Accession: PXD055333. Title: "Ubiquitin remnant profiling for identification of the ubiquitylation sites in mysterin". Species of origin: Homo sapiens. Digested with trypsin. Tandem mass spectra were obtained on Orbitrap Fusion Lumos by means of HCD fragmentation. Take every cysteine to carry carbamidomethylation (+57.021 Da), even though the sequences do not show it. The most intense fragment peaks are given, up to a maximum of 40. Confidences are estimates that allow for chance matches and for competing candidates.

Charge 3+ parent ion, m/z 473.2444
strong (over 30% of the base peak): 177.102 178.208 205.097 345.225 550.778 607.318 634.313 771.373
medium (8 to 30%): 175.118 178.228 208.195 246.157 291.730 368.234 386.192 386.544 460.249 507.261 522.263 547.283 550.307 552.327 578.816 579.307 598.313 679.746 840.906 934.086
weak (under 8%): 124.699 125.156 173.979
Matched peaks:
| m/z | ion |
|---|---|
| 175.118 | y1 +R |
| 345.225 | y3 +GL |
| 460.249 | y4 +D |
| 547.283 | y5 +S |
| 634.313 | y6 +S |
| 771.373 | y7 +H |
| 386.192 | y7^2 |
| 507.261 | y8^2 +K[GG] |
| 550.778 | y9^2 +S |
| 607.318 | y10^2 +L |
| 205.097 | b2 +GF |
| 598.313 | y10-H2O^2 |
| 177.102 | a2 |
Interpretation: GFLSK[GG]HSSDGLR (almost certain)
Elemental formula: C60H96N20O20; Calculated mass: 1416.7110 Da; Precursor mass error: +0.3 ppm; Explained intensity: 68%; Bonds covered: 9 of 11; Species: Homo sapiens; Neutral mass: 1416.711 Da; Residues whose order the peaks leave open: G1-F2, G10-L11